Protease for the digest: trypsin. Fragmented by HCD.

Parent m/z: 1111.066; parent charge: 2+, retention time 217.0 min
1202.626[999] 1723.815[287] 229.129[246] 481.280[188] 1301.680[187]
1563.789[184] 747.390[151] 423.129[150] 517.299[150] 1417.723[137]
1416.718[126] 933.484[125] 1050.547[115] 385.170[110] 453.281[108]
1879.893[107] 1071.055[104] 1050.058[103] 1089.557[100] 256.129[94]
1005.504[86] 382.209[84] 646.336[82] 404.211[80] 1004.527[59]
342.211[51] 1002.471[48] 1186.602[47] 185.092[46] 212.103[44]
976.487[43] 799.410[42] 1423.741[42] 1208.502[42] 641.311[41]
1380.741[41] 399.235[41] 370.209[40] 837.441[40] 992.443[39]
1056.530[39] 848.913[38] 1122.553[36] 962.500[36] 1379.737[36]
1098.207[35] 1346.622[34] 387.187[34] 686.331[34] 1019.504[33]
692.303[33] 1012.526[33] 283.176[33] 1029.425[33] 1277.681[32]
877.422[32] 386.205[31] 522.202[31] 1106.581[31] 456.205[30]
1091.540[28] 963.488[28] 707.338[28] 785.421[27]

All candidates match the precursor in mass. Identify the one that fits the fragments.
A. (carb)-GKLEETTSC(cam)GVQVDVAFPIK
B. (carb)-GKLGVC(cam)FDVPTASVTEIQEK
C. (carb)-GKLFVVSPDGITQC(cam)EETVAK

(carb)-GKLGVC(cam)FDVPTASVTEIQEK (B). Matched fragment ions of the b and y series: 3 for A, 16 for B and 4 for C.

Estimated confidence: fairly confident, 95%
Peak assignments:
1202.626 y11
1723.815 y15
229.129 b2
481.280 b5-NH3
1301.680 y12
1563.789 y14
747.390 y6
423.129 int C(cam)FD
517.299 y4
1417.723 y13 M+1
1416.718 y13
933.484 y8
1879.893 y17
382.209 b4-NH3
646.336 y5
404.211 y3
1004.527 y9
342.211 b3
1002.471 b9-NH3
212.103 b2-NH3
641.311 b6-NH3
399.235 b4
387.187 y3-NH3
1019.504 b9
386.205 y3-H2O
522.202 int VC(cam)FD